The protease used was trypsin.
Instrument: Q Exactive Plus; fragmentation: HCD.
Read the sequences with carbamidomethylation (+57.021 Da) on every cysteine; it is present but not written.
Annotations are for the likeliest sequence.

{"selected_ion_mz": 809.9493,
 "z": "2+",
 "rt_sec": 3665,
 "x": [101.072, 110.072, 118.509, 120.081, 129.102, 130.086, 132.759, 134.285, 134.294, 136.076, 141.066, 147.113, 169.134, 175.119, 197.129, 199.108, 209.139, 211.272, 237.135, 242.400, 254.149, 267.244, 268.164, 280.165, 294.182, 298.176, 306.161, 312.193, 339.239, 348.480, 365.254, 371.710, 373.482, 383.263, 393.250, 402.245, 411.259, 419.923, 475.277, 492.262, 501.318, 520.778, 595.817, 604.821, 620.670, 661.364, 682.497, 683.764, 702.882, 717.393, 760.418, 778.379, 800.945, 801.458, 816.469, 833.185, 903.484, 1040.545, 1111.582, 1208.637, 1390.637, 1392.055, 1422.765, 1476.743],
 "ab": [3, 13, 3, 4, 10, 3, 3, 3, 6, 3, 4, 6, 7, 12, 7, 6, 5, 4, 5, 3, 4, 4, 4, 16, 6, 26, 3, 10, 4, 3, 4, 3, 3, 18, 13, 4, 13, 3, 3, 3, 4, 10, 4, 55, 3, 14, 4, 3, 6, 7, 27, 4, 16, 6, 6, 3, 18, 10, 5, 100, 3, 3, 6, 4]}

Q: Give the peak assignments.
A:
175.12: y1 +R
402.25: y3 +VQ
501.32: y4 +V
717.39: y6 +SE
903.48: y8 +SV
1040.55: y9 +H
520.78: y9^2+
1111.58: y10 +A
1208.64: y11 +P
604.82: y11^2+
661.36: y12^2+ +I
1422.77: y13 +T
760.42: y14^2+ +P
197.13: b2 +VP
298.18: b3 +T
411.26: b4 +I
595.82: y11-H2O^2+
702.88: y13-H2O^2+
280.17: b3-H2O
393.25: b4-H2O
169.13: a2
383.26: a4
800.95: parent-H2O^2+
199.11: int. PT
294.18: int. PTI-H2O
312.19: int. PTI
101.07: immonium Q
110.07: immonium H

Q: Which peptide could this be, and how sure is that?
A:
- VPTIPAHSVSEVVQR (confidence 99%)

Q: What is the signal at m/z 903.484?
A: The signal at m/z 903.484 is annotated y8: the last 8 residues (SVSEVVQR), charge 1+.

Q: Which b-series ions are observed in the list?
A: b2, b3 and b4.